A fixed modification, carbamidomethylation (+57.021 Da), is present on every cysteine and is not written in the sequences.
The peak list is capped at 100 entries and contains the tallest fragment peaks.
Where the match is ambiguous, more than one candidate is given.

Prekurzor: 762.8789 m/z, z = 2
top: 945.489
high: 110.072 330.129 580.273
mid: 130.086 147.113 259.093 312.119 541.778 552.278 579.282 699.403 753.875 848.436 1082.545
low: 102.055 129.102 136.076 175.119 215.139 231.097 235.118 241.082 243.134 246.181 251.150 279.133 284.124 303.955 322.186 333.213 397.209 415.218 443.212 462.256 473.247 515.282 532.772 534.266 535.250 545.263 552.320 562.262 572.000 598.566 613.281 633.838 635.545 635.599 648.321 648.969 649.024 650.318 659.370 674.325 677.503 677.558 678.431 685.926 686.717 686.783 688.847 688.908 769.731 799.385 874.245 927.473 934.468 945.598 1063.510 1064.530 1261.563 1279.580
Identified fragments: 147.113 y1 +K | 246.181 y2 +V | 333.213 y3 +S | 462.256 y4 +E | 648.321 y6 +GE | 848.436 y8 +SL | 945.489 y9 +P | 473.247 y9++ | 1082.545 y10 +H | 541.778 y10++ | 633.838 y12++ +AI | 259.093 b2 +EE | 330.129 b3 +A | 443.212 b4 +I | 580.273 b5 +H | 934.468 b9 | 1063.510 b10 +E | 1279.580 b12 +ES | 129.102 y1-H2O | 130.086 y1-NH3 | 927.473 y9-H2O | 1064.530 y10-H2O | 532.772 y10-H2O++ | 241.082 b2-H2O | 312.119 b3-H2O | 562.262 b5-H2O | 1261.563 b12-H2O | 102.055 a1 | 231.097 a2 | 415.218 a4 | 552.278 a5 | 753.875 precursor-H2O++ | 235.118 internal-HP | 251.150 internal-IH | 322.186 internal-AIH | 613.281 internal-PSLGEE | 110.072 imm H
Possible identities:
* EEAIHPSLGEESVK (confidence 0.99)
Precursor mass error: -2.3 ppm
Bond coverage: 11 of 13
Species: Mus musculus
Precursor neutral mass: 1523.743 Da
Stretches of unproven order: S7-L8

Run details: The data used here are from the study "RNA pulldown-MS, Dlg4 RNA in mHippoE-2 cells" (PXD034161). Sample origin: Mus musculus. Sample details: strain: mHippoE-2; material: hippocampal cell line lysate; extract: RNA pulldown, streptavidin-agarose, biotin elution. Protein digestion was performed with trypsin. The instrument was Q Exactive HF.